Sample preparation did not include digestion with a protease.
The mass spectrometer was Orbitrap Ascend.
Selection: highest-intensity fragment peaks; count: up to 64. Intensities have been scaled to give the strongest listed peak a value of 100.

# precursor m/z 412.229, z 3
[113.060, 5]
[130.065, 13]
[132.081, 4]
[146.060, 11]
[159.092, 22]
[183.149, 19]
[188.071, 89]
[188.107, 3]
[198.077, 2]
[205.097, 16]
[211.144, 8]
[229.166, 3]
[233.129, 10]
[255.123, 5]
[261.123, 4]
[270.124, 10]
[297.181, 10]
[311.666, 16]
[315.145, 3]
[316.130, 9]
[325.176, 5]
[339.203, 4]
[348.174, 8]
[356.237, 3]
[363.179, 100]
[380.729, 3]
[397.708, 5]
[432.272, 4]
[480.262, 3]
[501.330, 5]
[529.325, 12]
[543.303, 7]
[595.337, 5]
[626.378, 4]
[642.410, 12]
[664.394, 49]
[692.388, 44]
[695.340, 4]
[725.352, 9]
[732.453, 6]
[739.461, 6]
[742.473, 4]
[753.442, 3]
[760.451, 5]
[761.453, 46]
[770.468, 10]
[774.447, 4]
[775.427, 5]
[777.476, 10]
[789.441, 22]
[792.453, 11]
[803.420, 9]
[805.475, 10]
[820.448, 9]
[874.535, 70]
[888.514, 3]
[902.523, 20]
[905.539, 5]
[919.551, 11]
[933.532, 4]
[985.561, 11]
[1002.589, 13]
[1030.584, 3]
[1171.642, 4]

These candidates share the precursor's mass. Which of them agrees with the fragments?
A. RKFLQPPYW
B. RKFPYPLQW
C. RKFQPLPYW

Chosen: B (RKFPYPLQW).

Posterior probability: 99%
Fragment ions:
  874.54 a7
  664.39 a5
  692.39 b5
  789.44 b6
  159.09 imm(W)
  902.52 b7
  205.10 y1
  1002.59 a8
  529.33 b4
  316.13 y2-NH3
  501.33 a4
  432.27 b3
  1030.58 b8
  315.15 y2-H2O